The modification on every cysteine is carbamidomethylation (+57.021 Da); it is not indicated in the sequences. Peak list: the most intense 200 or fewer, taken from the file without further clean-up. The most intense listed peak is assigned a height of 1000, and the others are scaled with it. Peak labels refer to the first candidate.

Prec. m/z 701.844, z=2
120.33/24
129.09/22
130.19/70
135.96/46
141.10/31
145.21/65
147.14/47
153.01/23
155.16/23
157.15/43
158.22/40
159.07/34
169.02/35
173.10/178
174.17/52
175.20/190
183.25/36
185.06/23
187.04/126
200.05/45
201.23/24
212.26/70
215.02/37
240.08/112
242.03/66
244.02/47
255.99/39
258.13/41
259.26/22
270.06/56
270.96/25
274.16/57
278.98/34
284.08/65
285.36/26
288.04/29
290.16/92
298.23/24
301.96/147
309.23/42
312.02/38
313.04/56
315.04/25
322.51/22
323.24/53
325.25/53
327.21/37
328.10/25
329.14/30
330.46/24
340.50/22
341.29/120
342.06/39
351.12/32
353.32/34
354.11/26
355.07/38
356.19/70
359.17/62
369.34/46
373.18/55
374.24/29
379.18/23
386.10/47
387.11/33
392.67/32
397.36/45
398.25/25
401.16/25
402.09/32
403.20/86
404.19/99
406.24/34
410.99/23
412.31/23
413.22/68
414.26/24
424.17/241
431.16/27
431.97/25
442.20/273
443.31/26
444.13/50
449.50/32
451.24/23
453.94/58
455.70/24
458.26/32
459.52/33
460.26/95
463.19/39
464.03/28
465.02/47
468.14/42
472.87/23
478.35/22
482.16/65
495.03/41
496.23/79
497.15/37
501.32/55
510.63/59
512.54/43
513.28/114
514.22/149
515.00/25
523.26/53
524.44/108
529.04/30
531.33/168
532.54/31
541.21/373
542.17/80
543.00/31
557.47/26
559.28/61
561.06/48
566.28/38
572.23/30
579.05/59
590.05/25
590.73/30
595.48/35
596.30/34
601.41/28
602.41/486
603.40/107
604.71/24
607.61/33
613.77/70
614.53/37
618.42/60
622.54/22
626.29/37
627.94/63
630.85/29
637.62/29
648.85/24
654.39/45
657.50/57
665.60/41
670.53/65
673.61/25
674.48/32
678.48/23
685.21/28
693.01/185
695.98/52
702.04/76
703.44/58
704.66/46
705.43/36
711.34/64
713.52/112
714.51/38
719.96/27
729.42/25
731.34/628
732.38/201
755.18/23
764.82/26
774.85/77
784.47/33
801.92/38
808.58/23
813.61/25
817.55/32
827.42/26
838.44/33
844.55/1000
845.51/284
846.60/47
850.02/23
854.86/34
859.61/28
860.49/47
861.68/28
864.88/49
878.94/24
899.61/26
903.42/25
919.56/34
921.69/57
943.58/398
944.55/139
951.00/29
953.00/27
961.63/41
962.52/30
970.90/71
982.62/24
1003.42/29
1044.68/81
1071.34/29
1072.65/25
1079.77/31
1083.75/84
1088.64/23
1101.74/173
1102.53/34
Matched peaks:
b2 173.10
y1 175.20
a3 274.16
y2 290.16
b4-H2O 341.29
b4 359.17
y3 403.20
b5-H2O 442.20
b5-H2O isotope 443.31
b5 460.26
y4-H2O 513.28
y4 531.33
b6-H2O 541.21
b6-H2O isotope 542.17
b6 559.28
y5 602.41
y5 isotope 603.40
b7-H2O 654.39
parent-H2O++ 693.01
y6 731.34
y6 isotope 732.38
y7 844.55
y7 isotope 845.51
y8 943.58
y8 isotope 944.55
y9 1044.68
y10 1101.74
Suggested sequence: DGEGTVIEAQLDR, firm, 99%
Modifications: none
Calculated mass: 1401.6736 Da
Protein: Translation initiation factor IF-2 (infB, A0A2N9AQR3)
Protein positions: 661-673
Taxon: Methylorubrum extorquens
Precursor neutral mass: 1401.673 Da
Residues whose order the peaks leave open: D1-G2

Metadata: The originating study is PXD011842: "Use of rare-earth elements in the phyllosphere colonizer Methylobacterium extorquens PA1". The sample under study is from Methylorubrum extorquens PA1. Experimental condition: strain: PA1; material: bacterial cells. Digested with trypsin. The spectra come from Orbitrap Fusion, and fragmentation was by HCD. MS2 resolution: low (0.5 m/z tolerance).